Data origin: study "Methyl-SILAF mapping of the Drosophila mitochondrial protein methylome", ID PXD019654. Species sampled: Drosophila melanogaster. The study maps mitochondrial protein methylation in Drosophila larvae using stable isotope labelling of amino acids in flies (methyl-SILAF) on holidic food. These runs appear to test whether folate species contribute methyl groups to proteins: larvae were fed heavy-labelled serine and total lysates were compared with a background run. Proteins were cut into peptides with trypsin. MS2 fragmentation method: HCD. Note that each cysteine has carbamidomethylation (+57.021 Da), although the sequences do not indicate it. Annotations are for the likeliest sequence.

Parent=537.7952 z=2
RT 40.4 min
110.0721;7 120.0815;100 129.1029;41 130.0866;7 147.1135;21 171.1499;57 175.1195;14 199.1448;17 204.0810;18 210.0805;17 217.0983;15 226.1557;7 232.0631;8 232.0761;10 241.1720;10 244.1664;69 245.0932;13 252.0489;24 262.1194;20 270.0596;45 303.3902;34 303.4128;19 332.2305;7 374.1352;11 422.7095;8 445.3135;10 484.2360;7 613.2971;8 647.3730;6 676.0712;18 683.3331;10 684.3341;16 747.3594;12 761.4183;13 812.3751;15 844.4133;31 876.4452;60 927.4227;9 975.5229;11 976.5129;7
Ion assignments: y1 147.1135, y3 332.2305, y4 445.3135, y6 647.3730, y7 761.4183, y8 876.4452, y9 975.5229, b2 199.1448, y1-H2O 129.1029, y1-NH3 130.0866, a2 171.1499
Leading candidate: VVDNSDLGKK - 99%
Modifications: none; Elemental formula: C45H79N13O17; Monoisotopic mass: 1073.5717 Da; Bonds covered: 7 of 9; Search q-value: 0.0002; Protein: Large ribosomal subunit protein uL14m (mRpL14, Q9W4Z2); Residues whose order the peaks leave open: S5-D6, G8-K9